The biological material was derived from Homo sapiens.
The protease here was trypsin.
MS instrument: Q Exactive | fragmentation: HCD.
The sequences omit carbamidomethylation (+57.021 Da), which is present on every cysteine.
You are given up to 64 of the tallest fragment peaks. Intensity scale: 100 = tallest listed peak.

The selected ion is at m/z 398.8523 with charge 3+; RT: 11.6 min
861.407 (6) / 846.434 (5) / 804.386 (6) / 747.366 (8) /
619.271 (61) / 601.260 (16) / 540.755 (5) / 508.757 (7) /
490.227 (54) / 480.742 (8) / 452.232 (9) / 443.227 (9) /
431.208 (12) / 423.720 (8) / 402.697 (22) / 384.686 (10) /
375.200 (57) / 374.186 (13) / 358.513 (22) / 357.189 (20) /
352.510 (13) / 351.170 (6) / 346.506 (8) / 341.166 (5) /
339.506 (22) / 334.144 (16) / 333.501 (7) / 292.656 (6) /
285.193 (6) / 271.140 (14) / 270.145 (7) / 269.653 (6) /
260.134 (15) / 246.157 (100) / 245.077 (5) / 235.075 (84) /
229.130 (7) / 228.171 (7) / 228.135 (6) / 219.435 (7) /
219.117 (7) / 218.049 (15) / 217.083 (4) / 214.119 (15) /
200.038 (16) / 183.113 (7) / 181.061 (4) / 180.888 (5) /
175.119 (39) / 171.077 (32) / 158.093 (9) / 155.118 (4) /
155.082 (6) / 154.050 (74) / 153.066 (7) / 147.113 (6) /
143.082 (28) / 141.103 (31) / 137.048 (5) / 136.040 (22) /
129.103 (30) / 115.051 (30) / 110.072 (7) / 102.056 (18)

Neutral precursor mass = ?
It comes to 1193.535 Da, via (m/z − 1.00728) × 3.

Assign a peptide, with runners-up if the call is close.
SM(+15.99)VK(+114.04)EDEAR
Reliability: very high, 99%

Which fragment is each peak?
  175.119 y1
  246.157 y2
  375.200 y3
  490.227 y4
  619.271 y5
  861.407 y6
  431.208 y6 2+
  480.742 y7 2+
  235.075 b2
  334.144 b3
  158.093 y1-NH3
  229.130 y2-NH3
  357.189 y3-H2O
  601.260 y5-H2O
  171.077 b2-CH4SO
  270.145 b3-CH4SO
  217.083 int(ED-CO)
  245.077 int(ED)
  102.056 E immonium

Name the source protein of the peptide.
ADP-ribosylation factor-binding protein GGA3 (GGA3, Q9NZ52), residues 199 to 207.

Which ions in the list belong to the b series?
b2 and b3.